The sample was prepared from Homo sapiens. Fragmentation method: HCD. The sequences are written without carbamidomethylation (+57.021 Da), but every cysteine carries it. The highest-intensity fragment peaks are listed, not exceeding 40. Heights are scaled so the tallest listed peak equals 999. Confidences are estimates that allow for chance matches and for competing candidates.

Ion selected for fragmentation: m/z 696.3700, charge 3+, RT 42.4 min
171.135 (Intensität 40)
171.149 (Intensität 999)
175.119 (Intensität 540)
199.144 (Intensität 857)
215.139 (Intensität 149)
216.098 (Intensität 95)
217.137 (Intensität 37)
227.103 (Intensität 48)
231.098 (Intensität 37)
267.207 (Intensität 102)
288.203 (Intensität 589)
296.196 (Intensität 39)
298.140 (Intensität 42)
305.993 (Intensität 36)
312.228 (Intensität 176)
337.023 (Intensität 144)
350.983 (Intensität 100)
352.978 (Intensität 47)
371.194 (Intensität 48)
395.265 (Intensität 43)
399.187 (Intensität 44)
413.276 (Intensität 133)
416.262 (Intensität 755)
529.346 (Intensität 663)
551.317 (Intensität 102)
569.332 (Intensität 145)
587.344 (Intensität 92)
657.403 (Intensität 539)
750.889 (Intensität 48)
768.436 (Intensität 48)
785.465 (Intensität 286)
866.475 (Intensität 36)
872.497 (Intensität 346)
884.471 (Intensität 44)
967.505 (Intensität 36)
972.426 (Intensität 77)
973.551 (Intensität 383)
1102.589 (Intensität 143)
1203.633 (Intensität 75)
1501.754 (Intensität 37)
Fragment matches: a2 171.149, y1 175.119, b2 199.144, internal LT 215.139, internal SQ 216.098, internal PE 227.103, internal TE 231.098, y2 288.203, internal PEA 298.140, b3 312.228, b4-H2O 395.265, internal PEAT 399.187, b4 413.276, y3 416.262, y4 529.346, b6-H2O 569.332, b6 587.344, y5 657.403, y13 2+ 750.889, y6-NH3 768.436, y6 785.465, y7 872.497, b9 884.471, b10-H2O 967.505, y8 973.551, y9 1102.589, y10 1203.633
Interpretation: VVLTSSPEATETSQQLQLR 0.99
Precursor error: -1.2 ppm
Bonds covered: 14 of 18
Protein: NFATC2-interacting protein (NFATC2IP, Q8NCF5)
Protein positions: 333-351
Protein's organism: Homo sapiens
Precursor neutral mass: 2086.088 Da